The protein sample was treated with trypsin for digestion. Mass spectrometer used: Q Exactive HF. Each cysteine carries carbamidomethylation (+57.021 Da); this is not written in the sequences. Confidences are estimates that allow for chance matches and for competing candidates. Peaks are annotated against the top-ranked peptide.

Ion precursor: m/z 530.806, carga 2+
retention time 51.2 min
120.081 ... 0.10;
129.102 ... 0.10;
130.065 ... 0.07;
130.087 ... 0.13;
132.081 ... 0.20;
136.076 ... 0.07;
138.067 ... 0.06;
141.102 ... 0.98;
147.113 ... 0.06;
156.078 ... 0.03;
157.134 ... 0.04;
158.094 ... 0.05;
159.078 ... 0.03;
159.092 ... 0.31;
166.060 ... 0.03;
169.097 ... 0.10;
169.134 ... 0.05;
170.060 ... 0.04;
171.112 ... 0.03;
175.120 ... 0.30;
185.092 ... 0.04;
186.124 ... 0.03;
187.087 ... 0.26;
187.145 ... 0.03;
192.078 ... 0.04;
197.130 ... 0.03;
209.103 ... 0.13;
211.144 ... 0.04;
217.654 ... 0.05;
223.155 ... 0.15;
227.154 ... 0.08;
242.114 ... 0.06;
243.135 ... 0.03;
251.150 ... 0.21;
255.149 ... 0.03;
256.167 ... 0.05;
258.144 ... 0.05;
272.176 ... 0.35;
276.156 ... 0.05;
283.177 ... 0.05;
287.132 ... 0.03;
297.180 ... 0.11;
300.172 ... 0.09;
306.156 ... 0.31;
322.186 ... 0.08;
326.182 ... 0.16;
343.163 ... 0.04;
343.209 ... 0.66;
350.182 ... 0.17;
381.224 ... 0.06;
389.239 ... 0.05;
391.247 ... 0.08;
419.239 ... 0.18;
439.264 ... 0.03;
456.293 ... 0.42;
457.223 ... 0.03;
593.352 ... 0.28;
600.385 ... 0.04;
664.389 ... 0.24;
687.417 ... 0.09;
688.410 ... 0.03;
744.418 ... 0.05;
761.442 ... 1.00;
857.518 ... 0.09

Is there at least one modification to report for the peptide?
No, nothing to report.

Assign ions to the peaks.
{"141.102": "internal PA-CO", "158.094": "y1-NH3", "159.092": "imm. W", "169.097": "internal PA", "175.120": "y1", "209.103": "internal AH", "211.144": "internal LP", "223.155": "internal HL-CO", "251.150": "internal HL", "272.176": "a2", "297.180": "y5++", "300.172": "b2", "306.156": "internal PAH", "322.186": "internal AHL", "326.182": "y3-NH3", "343.209": "y3", "381.224": "y7++", "419.239": "internal PAHL", "439.264": "y4-NH3", "456.293": "y4", "593.352": "y5", "664.389": "y6", "744.418": "y7-NH3", "761.442": "y7"}

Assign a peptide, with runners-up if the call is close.
1. LWPAHLPAR (99%)

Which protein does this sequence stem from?
Quinone-dependent D-lactate dehydrogenase (dld, B4ETB6, Proteus mirabilis), residues 372 to 380.

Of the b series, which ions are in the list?
b2.